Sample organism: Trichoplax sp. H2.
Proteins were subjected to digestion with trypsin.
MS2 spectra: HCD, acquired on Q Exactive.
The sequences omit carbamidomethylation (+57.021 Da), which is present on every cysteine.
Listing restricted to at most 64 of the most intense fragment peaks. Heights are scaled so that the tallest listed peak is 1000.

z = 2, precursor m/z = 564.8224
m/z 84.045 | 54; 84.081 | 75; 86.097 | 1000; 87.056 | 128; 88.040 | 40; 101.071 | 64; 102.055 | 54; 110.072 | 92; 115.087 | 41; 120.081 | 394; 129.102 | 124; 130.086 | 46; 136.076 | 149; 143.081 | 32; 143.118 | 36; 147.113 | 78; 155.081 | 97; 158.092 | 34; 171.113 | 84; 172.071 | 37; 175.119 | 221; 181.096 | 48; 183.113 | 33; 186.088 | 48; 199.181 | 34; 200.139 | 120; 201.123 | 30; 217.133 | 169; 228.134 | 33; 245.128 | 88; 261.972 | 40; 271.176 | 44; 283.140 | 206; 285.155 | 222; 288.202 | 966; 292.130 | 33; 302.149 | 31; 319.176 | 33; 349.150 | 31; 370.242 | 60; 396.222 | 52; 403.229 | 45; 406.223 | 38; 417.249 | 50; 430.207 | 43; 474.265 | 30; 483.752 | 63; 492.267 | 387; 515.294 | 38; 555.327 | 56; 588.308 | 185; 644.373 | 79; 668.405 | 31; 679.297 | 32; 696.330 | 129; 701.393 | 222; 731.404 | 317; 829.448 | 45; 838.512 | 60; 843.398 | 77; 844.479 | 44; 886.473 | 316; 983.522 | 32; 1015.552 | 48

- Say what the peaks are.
  84.045 Imm-E-H2O
86.097 Imm-L/I
87.056 Imm-N
102.055 Imm-E
143.118 a(2)
158.092 y(1)-NH3
171.113 b(2)
172.071 int(GN)
175.119 y(1)
183.113 int(IS-H2O)
200.139 int(NI-CO)
201.123 int(IS)
228.134 int(NI)
271.176 y(2)-NH3
285.155 b(3)
288.202 y(2)
417.249 y(3)
644.373 y(5)
731.404 y(6)
1015.552 y(9)

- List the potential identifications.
  IGNISNIELR (confident)
Probable second peptide in the scan: FPGQLNADLR, charge 2, m/z 565.80; its peaks: b(2) 245.128, b(3) 302.149, y(3) 403.229, b(4) 430.207, y(4) 474.265, y(5) 588.308, y(6) 701.393, y(7) 829.448, b(8) 843.398, y(8) 886.473, y(9) 983.522